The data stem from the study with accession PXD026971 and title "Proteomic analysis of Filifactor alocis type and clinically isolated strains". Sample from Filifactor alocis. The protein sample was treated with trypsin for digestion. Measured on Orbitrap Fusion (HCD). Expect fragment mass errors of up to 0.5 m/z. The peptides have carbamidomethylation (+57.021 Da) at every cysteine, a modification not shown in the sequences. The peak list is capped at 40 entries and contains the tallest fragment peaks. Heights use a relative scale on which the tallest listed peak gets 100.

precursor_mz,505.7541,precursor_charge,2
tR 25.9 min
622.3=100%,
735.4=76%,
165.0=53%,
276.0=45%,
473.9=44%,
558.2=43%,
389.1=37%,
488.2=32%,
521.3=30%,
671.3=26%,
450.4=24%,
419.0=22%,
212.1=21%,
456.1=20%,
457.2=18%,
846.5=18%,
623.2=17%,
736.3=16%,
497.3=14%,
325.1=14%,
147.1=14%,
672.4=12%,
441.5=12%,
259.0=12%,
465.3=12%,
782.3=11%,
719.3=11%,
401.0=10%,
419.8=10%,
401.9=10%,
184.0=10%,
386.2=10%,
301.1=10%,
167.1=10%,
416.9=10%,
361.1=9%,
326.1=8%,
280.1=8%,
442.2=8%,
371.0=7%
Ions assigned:
- y1, 147.1
- y4, 450.4
- y5, 521.3
- y6, 622.3
- y7, 735.4
- b2, 276.0
- b3, 389.1
- b2-NH3, 259.0
- b3-H2O, 371.0
- a3, 361.1
- b8-H2O or y8-NH3, 846.5
- y6 13C, 623.2
- y7 13C, 736.3
Rank 1: M[Oxidation]QITAGM[Oxidation]VK
Probability correct: 99%
Formula: C41H75N11O14S2
Monoisotopic mass: 1009.4936 Da
Matched intensity: 46%
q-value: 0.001
Protein: Elongation factor Ts (tsf, D6GRY0)
Residues: 1-9
Species: Filifactor alocis
Stretches of unproven order: M1-Q2, G6-V8